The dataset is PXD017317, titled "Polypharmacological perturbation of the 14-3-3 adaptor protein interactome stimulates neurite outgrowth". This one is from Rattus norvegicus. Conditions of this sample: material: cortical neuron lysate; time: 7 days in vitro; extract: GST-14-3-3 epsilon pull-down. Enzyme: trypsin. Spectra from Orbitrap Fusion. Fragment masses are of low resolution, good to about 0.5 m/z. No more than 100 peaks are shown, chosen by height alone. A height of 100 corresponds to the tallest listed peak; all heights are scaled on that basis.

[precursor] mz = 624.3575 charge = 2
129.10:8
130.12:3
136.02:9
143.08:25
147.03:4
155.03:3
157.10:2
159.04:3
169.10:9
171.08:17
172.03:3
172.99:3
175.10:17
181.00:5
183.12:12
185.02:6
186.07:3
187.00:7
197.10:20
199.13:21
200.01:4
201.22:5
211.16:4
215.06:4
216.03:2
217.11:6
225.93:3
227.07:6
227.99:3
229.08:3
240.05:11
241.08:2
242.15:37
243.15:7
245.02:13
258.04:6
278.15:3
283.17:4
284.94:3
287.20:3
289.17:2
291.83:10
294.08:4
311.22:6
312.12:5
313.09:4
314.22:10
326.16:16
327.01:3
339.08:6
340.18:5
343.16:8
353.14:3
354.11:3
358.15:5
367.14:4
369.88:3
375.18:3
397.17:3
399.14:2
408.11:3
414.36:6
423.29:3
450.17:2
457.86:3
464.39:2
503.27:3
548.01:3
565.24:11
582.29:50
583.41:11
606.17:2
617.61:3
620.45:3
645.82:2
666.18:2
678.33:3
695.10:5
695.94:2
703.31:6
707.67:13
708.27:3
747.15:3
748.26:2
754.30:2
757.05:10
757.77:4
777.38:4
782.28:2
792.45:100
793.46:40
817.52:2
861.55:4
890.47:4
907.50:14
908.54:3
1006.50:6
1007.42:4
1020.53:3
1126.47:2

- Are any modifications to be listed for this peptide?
  No, none to report.

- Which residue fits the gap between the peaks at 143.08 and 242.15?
  The gap amounts to 99.07; the matching residue is valine (V) at residue mass 99.07.

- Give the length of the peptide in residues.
  The peptide has 13 residues.

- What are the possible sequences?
  AAVVDPIPAAPAR
Confidence: very high

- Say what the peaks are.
    792.45 y8
  582.29 y6
  793.46 y8 M+1
  242.15 b3
  143.08 b2
  175.10 y1
  326.16 y3-17
  907.50 y9
  583.41 y6 M+1
  565.24 y6-17
  291.83 y6^2
  343.16 y3
  1006.50 y10
  414.36 y4
  1007.42 y10 M+1
  890.47 y9-17
  908.54 y9 M+1
  397.17 y4-17
  678.33 y7-17
  157.10 y1-18

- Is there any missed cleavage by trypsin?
  No, none.

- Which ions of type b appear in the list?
  b2 and b3.

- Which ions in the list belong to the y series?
  y1, y3, y4, y6, y8, y9 and y10.